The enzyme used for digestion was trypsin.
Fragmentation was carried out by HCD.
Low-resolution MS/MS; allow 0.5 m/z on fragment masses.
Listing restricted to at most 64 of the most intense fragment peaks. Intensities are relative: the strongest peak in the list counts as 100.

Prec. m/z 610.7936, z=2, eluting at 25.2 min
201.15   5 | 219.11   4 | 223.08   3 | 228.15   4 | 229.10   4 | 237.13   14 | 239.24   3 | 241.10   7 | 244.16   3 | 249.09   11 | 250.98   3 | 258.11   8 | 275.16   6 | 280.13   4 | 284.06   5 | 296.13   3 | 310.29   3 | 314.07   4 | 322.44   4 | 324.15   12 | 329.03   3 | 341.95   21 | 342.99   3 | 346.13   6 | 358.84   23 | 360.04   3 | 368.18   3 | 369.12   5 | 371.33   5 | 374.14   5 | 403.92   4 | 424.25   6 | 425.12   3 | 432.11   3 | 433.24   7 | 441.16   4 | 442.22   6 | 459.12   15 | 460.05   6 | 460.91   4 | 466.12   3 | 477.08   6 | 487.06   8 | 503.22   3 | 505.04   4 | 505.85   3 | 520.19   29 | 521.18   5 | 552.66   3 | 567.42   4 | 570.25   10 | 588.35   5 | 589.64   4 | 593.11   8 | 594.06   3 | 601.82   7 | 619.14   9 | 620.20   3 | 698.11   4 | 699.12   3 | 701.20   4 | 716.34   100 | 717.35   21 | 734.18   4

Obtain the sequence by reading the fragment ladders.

For the precursor at m/z 610.7936 in charge state 2+, the neutral mass is 1219.573 Da.

Series: y; read from: C-terminus; start: water plus a proton (19.018):
y2 275.16: +256.14 = a gap consistent with K/Q + K/Q
y3 346.13: +70.97 = A
y4 433.24: +87.11 = S
y5 520.19: +86.95 = S
y6 619.14: +98.95 = V
y7 716.34: +97.20 = P
Spacing between the final y ion and MH+: 504.24 = a gap, left open

The b ladder begins at 1.007 (a proton) and is read from the N-terminus:
b? 241.10: +240.09 = a gap, left open
b? 341.95: +100.85 = T
b? 505.04: +163.09 = Y
b? 701.20: +196.16 = possibly P + V

Together the steps give [240.09 Da]TYPVSSA[256.14 Da], with each open stretch written as its mass.

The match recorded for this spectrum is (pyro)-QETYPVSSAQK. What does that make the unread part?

240.09 Da is (pyro)-QE, whose residues add up to 240.075.
256.14 Da is QK, whose residues add up to 256.154.
Peptide mass: 1219.572 Da (calculated).

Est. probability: 99%
Ions assigned:
275.16	y2
346.13	y3
433.24	y4
520.19	y5
619.14	y6
716.34	y7
358.84	y7(2+)
241.10	b2
341.95	b3
505.04	b4
701.20	b6
223.08	b2-H2O
324.15	b3-H2O
487.06	b4-H2O
314.07	a3
477.08	a4
521.18	y5 iso1
620.20	y6 iso1
717.35	y7 iso1